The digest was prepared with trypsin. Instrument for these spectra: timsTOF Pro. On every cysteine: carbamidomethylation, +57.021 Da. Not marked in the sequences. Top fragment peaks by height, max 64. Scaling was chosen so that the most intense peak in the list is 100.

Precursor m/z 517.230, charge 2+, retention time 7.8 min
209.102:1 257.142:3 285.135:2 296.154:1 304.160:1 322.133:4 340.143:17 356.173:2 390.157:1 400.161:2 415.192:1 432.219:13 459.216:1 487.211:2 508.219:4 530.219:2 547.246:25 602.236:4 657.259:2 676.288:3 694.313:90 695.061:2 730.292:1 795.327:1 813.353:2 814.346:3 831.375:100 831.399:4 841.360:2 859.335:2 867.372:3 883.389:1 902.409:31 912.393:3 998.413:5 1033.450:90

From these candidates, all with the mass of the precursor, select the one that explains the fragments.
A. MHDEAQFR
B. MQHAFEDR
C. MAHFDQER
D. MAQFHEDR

Select C (MAHFDQER). Looking at matched b and y ions, we get 2 for A, 2 for B, 11 for C and 3 for D.

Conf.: almost certain, 99%
Annotated peaks: 831.375 [y6+]; 694.313 [y5+]; 1033.450 [p+]; 902.409 [y7+]; 547.246 [y4+]; 340.143 [b3+]; 432.219 [y3+]; 508.219 [p-H2O++]; 602.236 [b5+]; 322.133 [b3-H2O+]; 814.346 [y6-NH3+]; 400.161 [int. HFD]; 487.211 [b4+]; 285.135 [int. HF]; 859.335 [b7+]; 530.219 [y4-NH3+]; 356.173 [int. AHF]; 813.353 [y6-H2O+]; 730.292 [b6+]; 459.216 [a4+]; 415.192 [y3-NH3+]; 209.102 [int. AH]; 304.160 [y2+]